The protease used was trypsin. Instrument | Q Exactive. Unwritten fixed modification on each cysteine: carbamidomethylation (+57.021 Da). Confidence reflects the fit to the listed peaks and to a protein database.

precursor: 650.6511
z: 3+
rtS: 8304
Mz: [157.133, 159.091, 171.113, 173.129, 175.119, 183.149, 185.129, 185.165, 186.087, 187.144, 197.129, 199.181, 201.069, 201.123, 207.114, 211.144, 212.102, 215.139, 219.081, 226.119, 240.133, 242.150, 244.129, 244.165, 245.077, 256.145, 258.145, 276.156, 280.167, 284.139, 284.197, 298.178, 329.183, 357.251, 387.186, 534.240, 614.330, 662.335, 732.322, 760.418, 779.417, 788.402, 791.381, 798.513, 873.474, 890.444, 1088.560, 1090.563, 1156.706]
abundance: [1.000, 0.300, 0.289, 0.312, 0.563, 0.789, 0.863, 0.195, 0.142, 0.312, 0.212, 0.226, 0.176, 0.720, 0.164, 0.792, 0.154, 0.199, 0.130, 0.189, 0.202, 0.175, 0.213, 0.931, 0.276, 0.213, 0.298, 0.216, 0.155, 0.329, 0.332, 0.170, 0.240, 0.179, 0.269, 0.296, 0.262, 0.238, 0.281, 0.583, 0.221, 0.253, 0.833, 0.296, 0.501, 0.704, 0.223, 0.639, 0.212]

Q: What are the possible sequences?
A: MDKDELQSLVEKEEEK, 99%

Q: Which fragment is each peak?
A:
791.381	y(6)
890.444	y(7)
1090.563	y(9)
258.145	y(2)-18
534.240	y(4)
732.322	b(6)
387.186	y(3)-18
788.402	y(13)^2
329.183	int. LQS
662.335	y(5)
276.156	y(2)
219.081	a(2)

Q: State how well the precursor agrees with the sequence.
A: Since the calculated m/z is 650.6506, the error works out to +0.8 ppm.

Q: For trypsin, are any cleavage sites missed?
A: Number missed: 2, directly after K3 and K12.